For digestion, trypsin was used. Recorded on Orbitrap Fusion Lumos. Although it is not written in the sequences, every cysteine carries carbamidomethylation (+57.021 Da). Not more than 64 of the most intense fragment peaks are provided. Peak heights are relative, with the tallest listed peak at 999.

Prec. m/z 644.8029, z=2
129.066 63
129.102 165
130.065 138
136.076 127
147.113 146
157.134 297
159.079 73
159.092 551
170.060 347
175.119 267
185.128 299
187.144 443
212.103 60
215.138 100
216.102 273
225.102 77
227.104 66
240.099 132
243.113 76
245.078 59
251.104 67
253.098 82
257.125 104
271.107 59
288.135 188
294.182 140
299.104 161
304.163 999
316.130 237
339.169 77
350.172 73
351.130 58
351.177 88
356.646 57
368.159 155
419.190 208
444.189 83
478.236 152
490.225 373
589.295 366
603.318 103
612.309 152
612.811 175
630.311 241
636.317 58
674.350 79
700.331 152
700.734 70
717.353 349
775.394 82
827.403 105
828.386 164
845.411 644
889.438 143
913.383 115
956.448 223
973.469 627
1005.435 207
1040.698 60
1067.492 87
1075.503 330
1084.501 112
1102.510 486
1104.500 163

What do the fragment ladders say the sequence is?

The precursor has m/z 644.8029 and charge 2+, which gives a neutral mass of 1287.591 Da.

With water plus a proton (19.018) as the starting point, the y ladder from the C-terminus reads:
y1 175.119: +156.101 = R
y2 304.163: +129.044 = E
y3 419.190: +115.027 = D
y4 490.225: +71.035 = A
y5 589.295: +99.070 = V
y6 717.353: +128.058 = Q
y7 845.411: +128.058 = Q
y8 973.469: +128.058 = Q
y9 1102.510: +129.041 = E
Interval from the last y ion to the full peptide (MH+): 186.09 = W

Start at 1.007 (a proton) and follow the b series from the N-terminus:
b2 316.130: +315.123 = a gap that could be E + W
b3 444.189: +128.059 = Q

This spectrum was matched to WEQQQVADER, which has a computed mass of 1287.584 Da.

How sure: confident
What each peak is: 159.092 -> imm W, 175.119 -> y1, 245.078 -> internal DE, 257.125 -> internal QQ, 288.135 -> a2, 304.163 -> y2, 316.130 -> b2, 350.172 -> y6-18(2+), 419.190 -> y3, 444.189 -> b3, 478.236 -> y8-18(2+), 490.225 -> y4, 589.295 -> y5, 700.331 -> y6-17, 717.353 -> y6, 827.403 -> y7-18, 828.386 -> y7-17, 845.411 -> y7, 956.448 -> y8-17, 973.469 -> y8, 1084.501 -> y9-18, 1102.510 -> y9